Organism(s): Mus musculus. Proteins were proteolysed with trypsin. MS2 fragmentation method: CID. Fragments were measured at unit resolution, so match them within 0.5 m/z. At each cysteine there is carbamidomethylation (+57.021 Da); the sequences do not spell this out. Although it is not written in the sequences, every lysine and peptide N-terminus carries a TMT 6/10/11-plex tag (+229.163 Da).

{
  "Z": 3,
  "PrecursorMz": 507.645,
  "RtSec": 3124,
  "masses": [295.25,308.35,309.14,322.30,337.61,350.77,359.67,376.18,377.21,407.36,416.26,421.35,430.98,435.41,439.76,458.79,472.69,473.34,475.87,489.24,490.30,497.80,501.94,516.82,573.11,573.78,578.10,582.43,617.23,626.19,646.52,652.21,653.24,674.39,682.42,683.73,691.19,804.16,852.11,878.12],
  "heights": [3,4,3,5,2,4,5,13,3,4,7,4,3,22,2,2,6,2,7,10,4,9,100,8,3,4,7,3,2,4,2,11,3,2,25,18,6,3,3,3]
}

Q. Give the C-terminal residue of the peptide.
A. Lysine, symbol K.

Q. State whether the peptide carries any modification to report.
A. No.

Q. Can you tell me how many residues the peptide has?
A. It has 9 residues.

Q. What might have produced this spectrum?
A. RIGSPEYIK
ID confidence: highly likely, 95%

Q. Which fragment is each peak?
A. 501.94 -> precursor-18^3, 435.41 -> b6^2, 376.18 -> y1, 652.21 -> y3, 489.24 -> y2, 516.82 -> b7^2, 322.30 -> b4^2, 490.30 -> y2 M+1, 653.24 -> y3 M+1, 377.21 -> y1 M+1, 439.76 -> y5^2